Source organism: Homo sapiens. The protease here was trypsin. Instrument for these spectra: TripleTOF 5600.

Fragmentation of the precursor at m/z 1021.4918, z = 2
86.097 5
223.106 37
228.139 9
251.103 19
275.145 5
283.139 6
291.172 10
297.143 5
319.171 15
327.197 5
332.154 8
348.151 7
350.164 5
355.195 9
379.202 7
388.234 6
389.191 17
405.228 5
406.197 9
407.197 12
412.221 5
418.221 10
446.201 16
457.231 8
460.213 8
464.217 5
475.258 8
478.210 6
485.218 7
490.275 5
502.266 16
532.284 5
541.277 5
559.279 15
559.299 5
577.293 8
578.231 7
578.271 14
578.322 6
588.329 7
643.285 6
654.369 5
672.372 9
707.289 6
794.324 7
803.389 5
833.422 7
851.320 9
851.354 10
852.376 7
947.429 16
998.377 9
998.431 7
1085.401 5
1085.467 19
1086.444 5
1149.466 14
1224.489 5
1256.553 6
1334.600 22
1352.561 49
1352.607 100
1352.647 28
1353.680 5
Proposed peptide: SYVGIGLPGLSFGSEGDSDGK
Reliability: high
Other possibilities: none found
PTMs: none | Chemical formula: C89H136N22O33 | Calculated monoisotopic mass: 2040.9640 Da | Explained intensity: 44% | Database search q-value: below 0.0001 | Source protein: E3 ubiquitin-protein ligase TRIM71 (TRIM71, Q2Q1W2) | Protein positions: 585-605 | Organism: Homo sapiens | Precursor neutral mass: 2040.969 Da
Labelled peaks: L/I immonium (86.097) | a2 (223.106) | b2 (251.103) | b3 (350.164) | a4 (379.202) | b4-18 (389.191) | y4 (406.197) | b4 (407.197) | b5-18 (502.266) | b6-18 (559.279) | b6 (577.293) | y6 (578.231) | b7-18 (672.372) | y7 (707.289) | y8 (794.324) | y9 (851.354) | y10 (998.431) | y14-18 (1334.600) | y14 (1352.607)